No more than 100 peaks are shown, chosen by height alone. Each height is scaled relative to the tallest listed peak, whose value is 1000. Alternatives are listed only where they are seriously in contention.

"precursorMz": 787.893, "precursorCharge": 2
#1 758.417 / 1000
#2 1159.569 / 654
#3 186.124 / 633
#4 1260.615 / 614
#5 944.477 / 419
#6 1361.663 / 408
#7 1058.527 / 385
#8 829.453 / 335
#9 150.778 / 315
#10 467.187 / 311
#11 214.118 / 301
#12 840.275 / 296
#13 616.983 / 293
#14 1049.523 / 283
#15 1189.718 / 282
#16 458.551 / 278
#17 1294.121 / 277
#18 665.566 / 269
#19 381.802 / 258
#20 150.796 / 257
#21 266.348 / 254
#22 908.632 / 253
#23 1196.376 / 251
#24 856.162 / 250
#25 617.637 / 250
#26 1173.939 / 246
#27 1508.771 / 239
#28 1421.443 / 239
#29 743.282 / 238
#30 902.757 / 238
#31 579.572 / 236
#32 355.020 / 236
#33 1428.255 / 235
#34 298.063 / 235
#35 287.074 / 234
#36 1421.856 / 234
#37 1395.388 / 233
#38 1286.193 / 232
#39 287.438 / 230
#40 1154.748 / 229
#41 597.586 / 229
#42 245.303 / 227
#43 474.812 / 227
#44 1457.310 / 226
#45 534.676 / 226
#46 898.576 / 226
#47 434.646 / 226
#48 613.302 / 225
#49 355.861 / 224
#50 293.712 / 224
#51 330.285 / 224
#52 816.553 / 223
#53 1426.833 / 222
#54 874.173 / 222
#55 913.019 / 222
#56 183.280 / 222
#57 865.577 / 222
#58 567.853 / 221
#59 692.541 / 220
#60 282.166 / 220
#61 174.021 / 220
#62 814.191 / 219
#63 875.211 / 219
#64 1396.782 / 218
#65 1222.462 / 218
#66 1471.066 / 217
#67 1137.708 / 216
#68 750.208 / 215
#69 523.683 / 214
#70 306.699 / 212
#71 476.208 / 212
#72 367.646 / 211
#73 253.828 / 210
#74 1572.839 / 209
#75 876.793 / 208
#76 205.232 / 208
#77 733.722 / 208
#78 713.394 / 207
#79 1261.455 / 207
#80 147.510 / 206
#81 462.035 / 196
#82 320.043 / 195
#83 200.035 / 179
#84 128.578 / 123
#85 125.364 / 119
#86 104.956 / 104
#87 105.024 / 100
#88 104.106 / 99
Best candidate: NVTTTNDAGGDAALVR, 0.90
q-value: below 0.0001; Organism: Chlamydomonas reinhardtii; Order not shown by the fragments: N1-V2, G9-R16
Assigned peaks: 186.12 [a2] | 214.12 [b2] | 758.42 [y8] | 829.45 [y9] | 944.48 [y10] | 1058.53 [y11] | 1159.57 [y12] | 1260.62 [y13] | 1361.66 [y14]

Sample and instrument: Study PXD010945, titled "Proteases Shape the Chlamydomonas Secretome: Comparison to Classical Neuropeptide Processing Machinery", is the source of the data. Taxonomy: Chlamydomonas reinhardtii. Conditions of this sample: material: soluble secretome of mating gametes; extract: SDS-PAGE gel slice, tryptic digest. Enzyme: trypsin. The data come from Orbitrap Fusion.